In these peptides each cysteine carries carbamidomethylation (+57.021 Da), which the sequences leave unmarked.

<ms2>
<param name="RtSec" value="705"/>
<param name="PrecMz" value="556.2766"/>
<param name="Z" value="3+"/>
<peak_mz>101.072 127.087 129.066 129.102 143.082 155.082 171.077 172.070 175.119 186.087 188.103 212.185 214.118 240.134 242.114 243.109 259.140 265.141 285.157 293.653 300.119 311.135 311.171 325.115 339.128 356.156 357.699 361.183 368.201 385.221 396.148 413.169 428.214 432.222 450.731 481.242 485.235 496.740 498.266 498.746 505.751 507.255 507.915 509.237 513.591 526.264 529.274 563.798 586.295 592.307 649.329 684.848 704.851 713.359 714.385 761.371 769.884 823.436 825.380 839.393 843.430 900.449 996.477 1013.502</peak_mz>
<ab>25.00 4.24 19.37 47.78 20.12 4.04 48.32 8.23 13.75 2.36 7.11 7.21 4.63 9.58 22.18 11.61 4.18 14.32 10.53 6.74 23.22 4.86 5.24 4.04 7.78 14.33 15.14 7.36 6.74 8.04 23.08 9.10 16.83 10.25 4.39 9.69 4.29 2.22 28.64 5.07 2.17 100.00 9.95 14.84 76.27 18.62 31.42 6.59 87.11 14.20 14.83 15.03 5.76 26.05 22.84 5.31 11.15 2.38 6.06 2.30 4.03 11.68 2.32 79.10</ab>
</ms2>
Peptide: GPSGEPGKN(+0.98)GAKGEPGAR (toss-up); else GPSGEPGKN(+0.98)GAKGPEGAR (long shot)
Observed mass: 1665.808 Da
Ion assignments under the best match:
127.087	a2
155.082	b2
175.119	y1
214.118	a3
242.114	b3
265.141	y5^2
293.653	y6^2
357.699	y7^2
526.264	internal PGKN(+0.98)GA
529.274	y5
586.295	y6
684.848	y14^2
704.851	y15-NH3^2
713.359	y15^2
714.385	y7
825.380	b9

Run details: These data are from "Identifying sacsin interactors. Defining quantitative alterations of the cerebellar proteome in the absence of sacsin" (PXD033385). The study covers Homo sapiens and Mus musculus. Conditions of this sample: strain: SH-SY5Y; material: SH-SY5Y cells differentiated into neurons; genotype: wild type; treatment: anti-sacsin immunoprecipitation; extract: sacsin immunoprecipitation eluate; method: Q Exactive HF. Protease for the digest: trypsin. The fragments were produced by HCD.